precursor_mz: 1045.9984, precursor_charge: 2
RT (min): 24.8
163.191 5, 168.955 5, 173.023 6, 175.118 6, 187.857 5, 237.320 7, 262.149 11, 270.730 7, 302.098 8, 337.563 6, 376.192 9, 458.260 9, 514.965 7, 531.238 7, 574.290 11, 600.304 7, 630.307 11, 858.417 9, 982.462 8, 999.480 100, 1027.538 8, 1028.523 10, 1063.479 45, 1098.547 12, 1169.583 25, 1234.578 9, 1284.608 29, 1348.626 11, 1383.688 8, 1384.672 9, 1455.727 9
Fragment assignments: y1 = 175.12, y2 = 262.15, y4 = 376.19, y6 = 574.29, y11 = 1063.48, b4 = 458.26, b8 = 858.42, b10 = 1028.52, y11-CH4SO = 999.48, y12-CH4SO = 1098.55, y13-CH4SO = 1169.58, y14-CH4SO = 1284.61, y15-CH4SO = 1383.69, internal DDA = 302.10
Putative peptide: ITKDDAVN(+0.98)AVPSM(+15.99)GTPTGGSR
Est. probability: 0.85
Other possibilities: none
Modified residues: deamidation on N8 and oxidation on M13
Theoretical neutral mass: 2089.9950 Da
Intensity explained: 70%
Protein: Dihydrolipoyllysine-residue succinyltransferase component of 2-oxoglutarate dehydrogenase complex (Fjoh_1255, A5FKI1)
Protein's organism: Flavobacterium johnsoniae

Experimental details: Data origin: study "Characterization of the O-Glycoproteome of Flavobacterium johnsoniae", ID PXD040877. The sample under study is from Flavobacterium johnsoniae UW101. Conditions of this sample: strain: UW101; material: soluble fraction; extract: SDS-PAGE gel bands, trypsin digest. Digestion: trypsin. Note that the instrument was Orbitrap Fusion Lumos.